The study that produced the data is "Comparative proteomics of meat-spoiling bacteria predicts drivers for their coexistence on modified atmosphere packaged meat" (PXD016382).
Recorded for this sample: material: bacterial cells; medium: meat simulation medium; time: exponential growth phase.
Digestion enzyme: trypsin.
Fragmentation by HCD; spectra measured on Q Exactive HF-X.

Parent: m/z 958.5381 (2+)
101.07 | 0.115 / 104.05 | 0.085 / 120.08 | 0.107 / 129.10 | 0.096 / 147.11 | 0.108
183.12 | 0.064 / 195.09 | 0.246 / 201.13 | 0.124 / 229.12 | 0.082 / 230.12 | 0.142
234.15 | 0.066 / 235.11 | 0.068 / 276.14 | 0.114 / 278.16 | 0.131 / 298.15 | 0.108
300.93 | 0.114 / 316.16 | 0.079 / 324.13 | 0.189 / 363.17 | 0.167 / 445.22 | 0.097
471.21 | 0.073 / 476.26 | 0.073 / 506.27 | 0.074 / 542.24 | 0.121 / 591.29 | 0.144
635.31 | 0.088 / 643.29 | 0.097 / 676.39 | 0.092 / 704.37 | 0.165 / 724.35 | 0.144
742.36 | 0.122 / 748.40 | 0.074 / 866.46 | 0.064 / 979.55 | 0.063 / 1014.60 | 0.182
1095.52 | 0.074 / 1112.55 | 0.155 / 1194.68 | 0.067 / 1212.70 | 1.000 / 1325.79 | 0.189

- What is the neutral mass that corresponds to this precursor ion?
  First m/z − 1.00728, then × 2: 1915.062 Da.

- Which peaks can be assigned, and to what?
  147.11: y1, 234.15: y2, 1014.60: y9, 1212.70: y11, 1325.79: y12, 229.12: b2, 316.16: b3, 591.29: b5, 704.37: b6, 129.10: y1-H2O, 298.15: b3-H2O, 445.22: b4-H2O, 201.13: a2, 230.12: internal QT, 235.11: internal SF, 276.14: internal FQ, 363.17: internal SFQ, 476.26: internal LSFQ, 101.07: immonium Q, 120.08: immonium F

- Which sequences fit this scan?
  N(+0.98)LSFQLPTPIQTLDISK
Reliability: 98%

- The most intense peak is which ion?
  m/z: 1212.70 | Ion: y11 | Description: the last 11 residues (PTPIQTLDISK), charge 1+